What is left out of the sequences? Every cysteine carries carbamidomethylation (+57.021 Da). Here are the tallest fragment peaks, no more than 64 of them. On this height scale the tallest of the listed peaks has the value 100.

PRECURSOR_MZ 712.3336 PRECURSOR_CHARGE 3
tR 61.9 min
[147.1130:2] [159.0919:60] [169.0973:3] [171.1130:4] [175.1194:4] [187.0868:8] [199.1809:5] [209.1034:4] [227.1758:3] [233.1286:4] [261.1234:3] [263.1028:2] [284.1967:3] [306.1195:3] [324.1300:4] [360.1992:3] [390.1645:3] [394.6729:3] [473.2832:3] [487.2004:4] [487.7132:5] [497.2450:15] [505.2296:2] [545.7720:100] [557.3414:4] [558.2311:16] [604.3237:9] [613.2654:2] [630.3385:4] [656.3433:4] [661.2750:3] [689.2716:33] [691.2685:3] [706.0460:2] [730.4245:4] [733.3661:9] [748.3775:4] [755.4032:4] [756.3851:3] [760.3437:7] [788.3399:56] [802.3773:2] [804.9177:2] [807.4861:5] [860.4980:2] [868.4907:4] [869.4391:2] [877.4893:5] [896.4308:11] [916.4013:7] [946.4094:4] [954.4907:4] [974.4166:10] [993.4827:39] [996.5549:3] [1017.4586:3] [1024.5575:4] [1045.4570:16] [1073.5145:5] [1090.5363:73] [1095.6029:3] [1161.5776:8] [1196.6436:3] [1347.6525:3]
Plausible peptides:
* HADYAMVWAPPYEMLANR (almost certain, 99%)
Modifications: none
Share of listed intensity explained: 81%
Cleavages seen: 14 of 17
Protein match: Glyoxylate/hydroxypyruvate reductase A (ghrA, Q7N571)
Position in protein: 38-55
Organism: Photorhabdus laumondii
Neutral mass: 2133.979 Da
Stretches of unproven order: H1-A2, Y4-A5, A16-N17
Identified fragments: 159.0919 (imm(W)); 169.0973 (int(AP)); 175.1194 (y1); 209.1034 (b2); 233.1286 (int(PY-CO)); 261.1234 (int(PY)); 306.1195 (b3-H2O); 324.1300 (b3); 360.1992 (y3); 390.1645 (int(PYE)); 394.6729 (b7^2); 473.2832 (y4); 487.7132 (b8^2); 497.2450 (y8^2); 545.7720 (y9^2); 558.2311 (b5); 604.3237 (y5); 661.2750 (a6); 689.2716 (b6); 733.3661 (y6); 760.3437 (a7); 788.3399 (b7); 896.4308 (y7); 974.4166 (b8); 993.4827 (y8); 1017.4586 (a9); 1045.4570 (b9); 1073.5145 (y9-NH3); 1090.5363 (y9); 1161.5776 (y10); 1347.6525 (y11)

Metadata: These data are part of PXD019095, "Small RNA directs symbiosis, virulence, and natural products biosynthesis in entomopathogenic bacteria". The sample originates from Photorhabdus laumondii. Cleavage enzyme: trypsin. The instrument used was Q Exactive.